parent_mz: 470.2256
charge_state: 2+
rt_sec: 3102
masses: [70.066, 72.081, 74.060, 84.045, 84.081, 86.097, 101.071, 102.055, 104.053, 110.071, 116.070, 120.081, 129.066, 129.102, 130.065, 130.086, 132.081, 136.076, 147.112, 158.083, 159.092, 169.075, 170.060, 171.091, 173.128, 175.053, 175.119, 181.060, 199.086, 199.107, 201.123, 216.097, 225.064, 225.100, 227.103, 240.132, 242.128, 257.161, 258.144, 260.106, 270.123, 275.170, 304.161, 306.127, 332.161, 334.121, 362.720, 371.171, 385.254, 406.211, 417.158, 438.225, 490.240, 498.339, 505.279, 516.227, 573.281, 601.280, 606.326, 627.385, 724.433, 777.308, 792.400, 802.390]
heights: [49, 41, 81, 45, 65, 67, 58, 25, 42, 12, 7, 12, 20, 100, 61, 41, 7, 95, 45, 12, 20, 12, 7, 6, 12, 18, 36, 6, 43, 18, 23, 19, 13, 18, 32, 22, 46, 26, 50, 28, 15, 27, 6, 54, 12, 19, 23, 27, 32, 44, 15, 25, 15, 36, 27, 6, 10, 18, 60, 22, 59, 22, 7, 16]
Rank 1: M[Oxidation]WTVMQK
Probability: 99%
Calculated monoisotopic mass: 938.4354 Da | Intensity explained: 50% | Bonds covered: 6 of 6 | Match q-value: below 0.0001 | From protein: ATPeF0F (MEDL_62104, A0A8S3V6D8) | Protein's organism: Mytilus edulis | Measured neutral mass: 938.437 Da | Order taken from the database: none
Identified fragments: 72.08 [immonium V]; 74.06 [immonium T]; 84.05 [immonium Q-17]; 84.08 [immonium K-17]; 101.07 [immonium Q]; 104.05 [immonium M]; 129.10 [y1-18]; 130.09 [y1-17]; 147.11 [y1]; 159.09 [immonium W]; 257.16 [y2-18]; 258.14 [y2-17]; 270.12 [b2-64]; 275.17 [y2]; 306.13 [a2]; 332.16 [int. TVM]; 334.12 [b2]; 371.17 [b3-64]; 406.21 [y3]; 417.16 [b3-18]; 438.23 [parent-64^2]; 505.28 [y4]; 516.23 [b4-18]; 601.28 [b5-64]; 606.33 [y5]; 792.40 [y6]

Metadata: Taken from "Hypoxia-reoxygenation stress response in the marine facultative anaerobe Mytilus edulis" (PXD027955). organism=Mytilus edulis. Experimental condition: material: digestive gland mitochondria; extract: phosphoprotein enrichment; treatment: normoxic control. Enzyme used for proteolysis: trypsin. These spectra were measured on Q Exactive.